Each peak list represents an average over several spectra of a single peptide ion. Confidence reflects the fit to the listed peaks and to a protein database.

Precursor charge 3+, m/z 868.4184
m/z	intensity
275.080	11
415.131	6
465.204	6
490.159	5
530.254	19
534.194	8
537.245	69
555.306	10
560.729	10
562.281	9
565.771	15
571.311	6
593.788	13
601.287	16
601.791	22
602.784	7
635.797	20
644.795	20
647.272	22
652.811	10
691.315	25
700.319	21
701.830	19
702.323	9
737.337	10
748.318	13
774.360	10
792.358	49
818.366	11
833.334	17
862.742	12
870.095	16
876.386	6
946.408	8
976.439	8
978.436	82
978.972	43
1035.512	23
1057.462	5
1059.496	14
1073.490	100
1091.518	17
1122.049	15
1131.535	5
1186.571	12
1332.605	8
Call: C[Carbamidomethyl]GGSATLGELLAASEIPASN[Deamidated]HDYLR - 99%
Mods: carbamidomethylation on C1 and deamidation on N20
Calculated mass: 2602.2333 Da
Cleavages seen: 12 of 24
Residues whose order the peaks leave open: C1-G3, S4-T6, G8-E9, S14-E15, A18-S19, N20-R25
Annotation: y9 at 1073.490; y9^2 at 537.245; y18^2 at 978.972; y19^2 at 1035.512; b7 at 647.272; y12^2 at 701.830; b9 at 833.334; b11 at 1059.496; y10^2 at 593.788; parent-17^3 at 862.742; y10 at 1186.571; y6 at 818.366; b3 at 275.080; y13^2 at 737.337; y12^2+i at 702.323; y8 at 976.439; b10 at 946.408; b6 at 534.194; b5-18 at 415.131

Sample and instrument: The biological material was derived from Zea mays. Ions fragmented via CID.